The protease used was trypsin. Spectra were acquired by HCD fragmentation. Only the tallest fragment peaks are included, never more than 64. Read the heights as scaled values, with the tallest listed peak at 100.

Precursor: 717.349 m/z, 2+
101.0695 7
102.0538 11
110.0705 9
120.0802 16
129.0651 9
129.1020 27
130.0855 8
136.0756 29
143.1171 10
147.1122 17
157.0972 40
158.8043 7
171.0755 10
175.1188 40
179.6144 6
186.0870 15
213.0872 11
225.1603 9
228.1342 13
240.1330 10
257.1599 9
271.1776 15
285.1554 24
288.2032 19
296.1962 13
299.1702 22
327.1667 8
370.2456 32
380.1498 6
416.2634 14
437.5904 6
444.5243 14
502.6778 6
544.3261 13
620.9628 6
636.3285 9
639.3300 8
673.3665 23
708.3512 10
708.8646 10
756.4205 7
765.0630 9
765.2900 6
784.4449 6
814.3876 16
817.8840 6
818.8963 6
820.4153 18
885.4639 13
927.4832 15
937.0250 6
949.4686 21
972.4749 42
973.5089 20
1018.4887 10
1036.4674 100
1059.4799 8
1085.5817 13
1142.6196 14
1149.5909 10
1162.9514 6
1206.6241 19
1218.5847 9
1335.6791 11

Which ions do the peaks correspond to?
ion	m/z
y(1) +R	175.1188
y(2) +I	288.2032
y(3) +Q	416.2634
y(5) +EQ	673.3665
y(8) +SEM(ox)	1036.4674
b(2) +VG	157.0972
b(3) +A	228.1342
b(4) +G	285.1554
y(2)-NH3	271.1776
y(8)-CH4SO	972.4749
a(2)	129.1020
a(4)	257.1599
parent-H2O++	708.3512
GAG internal	186.0870
GAGL internal	299.1702
immonium Q	101.0695
immonium E	102.0538

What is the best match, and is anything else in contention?
  VGAGLSEM(ox)EQQIR (confident, 99%)